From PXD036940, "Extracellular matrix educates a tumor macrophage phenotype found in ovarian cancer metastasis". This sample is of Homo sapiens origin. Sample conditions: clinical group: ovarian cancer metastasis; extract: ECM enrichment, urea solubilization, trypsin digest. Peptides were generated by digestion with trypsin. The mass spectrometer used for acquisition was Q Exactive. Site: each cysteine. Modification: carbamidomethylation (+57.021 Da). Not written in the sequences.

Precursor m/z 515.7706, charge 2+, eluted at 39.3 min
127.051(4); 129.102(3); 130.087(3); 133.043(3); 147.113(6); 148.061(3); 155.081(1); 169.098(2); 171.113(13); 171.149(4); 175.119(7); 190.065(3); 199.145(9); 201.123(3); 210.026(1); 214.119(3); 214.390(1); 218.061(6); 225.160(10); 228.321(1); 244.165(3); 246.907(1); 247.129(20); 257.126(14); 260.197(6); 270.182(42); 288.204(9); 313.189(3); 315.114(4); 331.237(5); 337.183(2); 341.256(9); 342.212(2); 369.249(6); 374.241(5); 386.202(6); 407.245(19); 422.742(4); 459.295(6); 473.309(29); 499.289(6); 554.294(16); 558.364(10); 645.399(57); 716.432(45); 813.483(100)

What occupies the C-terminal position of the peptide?
K = lysine.

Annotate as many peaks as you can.
129.102 -> y1-H2O; 130.087 -> y1-NH3; 133.043 -> a1; 147.113 -> y1; 155.081 -> int. GP; 169.098 -> int. PA; 190.065 -> a2; 218.061 -> b2; 260.197 -> y2; 313.189 -> int. QAI; 315.114 -> b3; 331.237 -> y3; 407.245 -> y8++; 459.295 -> y4; 554.294 -> int. PASVQA; 558.364 -> y5; 645.399 -> y6; 716.432 -> y7; 813.483 -> y8

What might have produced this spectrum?
CGPASVQAIK
Confidence: 99%
Close rivals: none found